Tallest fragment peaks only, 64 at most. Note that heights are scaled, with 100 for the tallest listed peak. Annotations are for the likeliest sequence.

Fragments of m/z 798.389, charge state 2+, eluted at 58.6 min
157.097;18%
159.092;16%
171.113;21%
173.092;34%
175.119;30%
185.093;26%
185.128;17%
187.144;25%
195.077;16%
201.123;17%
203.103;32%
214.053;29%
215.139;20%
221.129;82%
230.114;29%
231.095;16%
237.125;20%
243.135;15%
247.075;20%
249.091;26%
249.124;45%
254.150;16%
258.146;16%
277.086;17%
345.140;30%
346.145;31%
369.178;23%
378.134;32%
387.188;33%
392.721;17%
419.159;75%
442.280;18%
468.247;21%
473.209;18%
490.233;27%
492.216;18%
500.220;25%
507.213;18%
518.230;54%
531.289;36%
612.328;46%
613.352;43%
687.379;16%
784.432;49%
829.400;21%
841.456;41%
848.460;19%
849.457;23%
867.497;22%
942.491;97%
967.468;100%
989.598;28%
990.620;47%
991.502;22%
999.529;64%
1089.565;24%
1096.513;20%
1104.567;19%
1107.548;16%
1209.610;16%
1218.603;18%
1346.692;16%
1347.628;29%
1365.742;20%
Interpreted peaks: 175.119 y1+ +R; 612.328 y5+; 967.468 y8+ +PEE; 1096.513 y9+ +E; 258.146 b3+ +SGL; 387.188 b4+ +E; 369.178 b4-H2O+; 159.092 W immonium
Call: SGLELEPEEPPGWR (90%)
Chemical formula: C71H106N18O24; Share of listed intensity explained: 15%; Stretches of unproven order: S1-L3, P7-E9, P10-W13

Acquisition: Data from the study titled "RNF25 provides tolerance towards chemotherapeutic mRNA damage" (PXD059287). The analysed material came from Homo sapiens. Sample conditions: strain: HAP1; material: cells; dose: 5 µM; time: 4 hours; extract: diGly (ubiquitin remnant) peptide enrichment. Proteins were proteolysed with trypsin. Instrument: Q Exactive Plus; fragmentation: HCD.